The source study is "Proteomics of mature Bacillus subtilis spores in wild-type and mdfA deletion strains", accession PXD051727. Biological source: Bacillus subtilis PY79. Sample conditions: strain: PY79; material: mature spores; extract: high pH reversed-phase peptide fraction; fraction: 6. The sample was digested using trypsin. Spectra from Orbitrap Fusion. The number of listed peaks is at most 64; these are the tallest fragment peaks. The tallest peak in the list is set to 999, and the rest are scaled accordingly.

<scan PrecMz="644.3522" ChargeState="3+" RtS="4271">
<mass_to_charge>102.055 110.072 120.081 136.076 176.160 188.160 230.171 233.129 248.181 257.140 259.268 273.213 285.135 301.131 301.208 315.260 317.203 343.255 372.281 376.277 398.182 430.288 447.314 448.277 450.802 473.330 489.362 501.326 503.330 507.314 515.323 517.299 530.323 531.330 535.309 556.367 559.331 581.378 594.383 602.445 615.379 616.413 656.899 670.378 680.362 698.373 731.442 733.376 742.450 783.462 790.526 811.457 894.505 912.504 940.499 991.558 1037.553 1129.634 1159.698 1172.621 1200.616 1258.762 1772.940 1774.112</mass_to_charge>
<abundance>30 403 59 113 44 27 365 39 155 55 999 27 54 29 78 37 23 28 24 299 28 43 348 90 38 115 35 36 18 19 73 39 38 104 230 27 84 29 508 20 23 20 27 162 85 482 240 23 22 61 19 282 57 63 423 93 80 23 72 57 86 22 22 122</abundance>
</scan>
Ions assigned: 376.28 -> y1 +K[TMT6plex], 447.31 -> y2 +A, 594.38 -> y3 +F, 731.44 -> y4 +H, 894.51 -> y5 +Y, 991.56 -> y6 +P, 301.21 -> b1 +[TMT6plex]-A, 448.28 -> b2 +F, 535.31 -> b3 +S, 698.37 -> b4 +Y, 811.46 -> b5 +I, 940.50 -> b6 +E, 1037.55 -> b7 +P, 1200.62 -> b8 +Y, 430.29 -> y2-NH3, 517.30 -> b3-H2O, 680.36 -> b4-H2O, 273.21 -> a1, 507.31 -> a3, 670.38 -> a4, 783.46 -> a5, 912.50 -> a6, 1172.62 -> a8, 257.14 -> internal-HF-CO, 285.14 -> internal-HF, 301.13 -> internal-YH, 398.18 -> internal-PYH, 102.06 -> immonium E, 110.07 -> immonium H, 120.08 -> immonium F, 136.08 -> immonium Y, 230.17 -> intact tag
ID: [TMT6plex]-AFSYIEPYHFAK[TMT6plex]
Conf.: secure
Lower-ranked matches: none found
Chemical formula: C89[13C]8H137N17[15N]2O22
Calculated mass: 1930.0395 Da
Share of listed intensity explained: 68%
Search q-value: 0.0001
Neutral mass: 1930.035 Da